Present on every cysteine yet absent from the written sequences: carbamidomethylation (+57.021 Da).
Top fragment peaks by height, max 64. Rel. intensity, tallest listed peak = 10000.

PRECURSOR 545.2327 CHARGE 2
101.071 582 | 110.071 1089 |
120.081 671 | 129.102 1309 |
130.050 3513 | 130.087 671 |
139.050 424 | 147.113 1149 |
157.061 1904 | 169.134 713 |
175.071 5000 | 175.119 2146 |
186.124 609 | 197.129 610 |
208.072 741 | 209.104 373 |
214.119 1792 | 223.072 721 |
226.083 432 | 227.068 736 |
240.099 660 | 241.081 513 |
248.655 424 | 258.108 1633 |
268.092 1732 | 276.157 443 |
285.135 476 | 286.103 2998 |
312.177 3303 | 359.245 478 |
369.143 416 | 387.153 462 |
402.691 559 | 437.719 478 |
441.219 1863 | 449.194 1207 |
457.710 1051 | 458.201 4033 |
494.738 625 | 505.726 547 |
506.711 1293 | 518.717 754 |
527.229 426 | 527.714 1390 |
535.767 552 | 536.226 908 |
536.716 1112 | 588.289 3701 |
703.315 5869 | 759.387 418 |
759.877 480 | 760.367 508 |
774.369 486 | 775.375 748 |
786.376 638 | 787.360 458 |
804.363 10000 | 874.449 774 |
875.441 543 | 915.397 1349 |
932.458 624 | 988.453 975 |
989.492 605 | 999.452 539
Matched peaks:
y1 +R 175.119
y2 +H 312.177
y3 +E 441.219
y4 +F 588.289
y5 +D 703.315
y6 +T 804.363
b2 +(ac)-DQ 286.103
b3 +T 387.153
y7-NH3 915.397
y7-H2O++ 457.710
y7-NH3++ 458.201
b2-H2O 268.092
b3-H2O 369.143
a1 130.050
a2 258.108
prec-H2O++ 536.226
prec-NH3++ 536.716
imm. Q 101.071
imm. H 110.071
imm. F 120.081
Hits:
  (ac)-DQTDFEHR, probability 0.99
Molecular formula: C45H64N14O18 | Precursor error: -1.3 ppm | Bond coverage: 6 of 7 | Residues the ladder does not order: D1-Q2

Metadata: In terms of species, the sample is from Homo sapiens. Digested with trypsin. Dissociation method: HCD.